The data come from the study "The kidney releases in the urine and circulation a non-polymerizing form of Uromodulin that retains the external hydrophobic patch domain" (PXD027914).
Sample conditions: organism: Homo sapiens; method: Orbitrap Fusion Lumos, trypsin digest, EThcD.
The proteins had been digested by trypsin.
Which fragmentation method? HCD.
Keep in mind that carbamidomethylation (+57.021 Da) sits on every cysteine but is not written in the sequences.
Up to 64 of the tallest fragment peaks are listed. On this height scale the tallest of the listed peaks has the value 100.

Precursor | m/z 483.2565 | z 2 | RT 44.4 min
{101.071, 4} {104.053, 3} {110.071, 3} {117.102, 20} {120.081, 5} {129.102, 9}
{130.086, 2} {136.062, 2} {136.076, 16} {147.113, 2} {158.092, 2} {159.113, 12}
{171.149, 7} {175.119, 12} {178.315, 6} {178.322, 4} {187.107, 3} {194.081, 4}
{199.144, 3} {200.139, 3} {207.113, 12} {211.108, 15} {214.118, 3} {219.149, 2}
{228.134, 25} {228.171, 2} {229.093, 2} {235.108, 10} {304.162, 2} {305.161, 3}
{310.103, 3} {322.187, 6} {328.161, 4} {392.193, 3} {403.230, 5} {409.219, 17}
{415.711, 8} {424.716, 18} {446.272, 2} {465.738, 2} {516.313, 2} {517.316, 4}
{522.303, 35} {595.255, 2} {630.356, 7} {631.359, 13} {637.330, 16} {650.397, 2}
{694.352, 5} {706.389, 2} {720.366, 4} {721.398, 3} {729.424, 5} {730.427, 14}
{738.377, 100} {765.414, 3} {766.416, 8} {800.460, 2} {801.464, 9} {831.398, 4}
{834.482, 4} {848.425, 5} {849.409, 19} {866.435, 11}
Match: VQTDLSFR
Match probability: 99%
Mods: none | Calculated mass: 964.4978 Da | Precursor error: +0.7 ppm | Explained intensity: 56% | Backbone bonds with an ion: 7 of 7 | Order taken from the database: none
Fragment ions: 175.119 y1 | 322.187 y2 | 409.219 y3 | 522.303 y4 | 637.330 y5 | 738.377 y6 | 866.435 y7 | 228.134 b2 | 158.092 y1-NH3 | 305.161 y2-NH3 | 392.193 y3-NH3 | 720.366 y6-H2O | 848.425 y7-H2O | 849.409 y7-NH3 | 424.716 y7-H2O^2+ | 211.108 b2-NH3 | 200.139 a2 | 101.071 Q immonium | 120.081 F immonium
Apparently also in the isolation window: YAVNIVER, charge 2, m/z 482.27; its peaks: 235.108 b2 | 304.162 y2 | 403.230 y3 | 516.313 y4 | 630.356 y5 | 729.424 y6 | 800.460 y7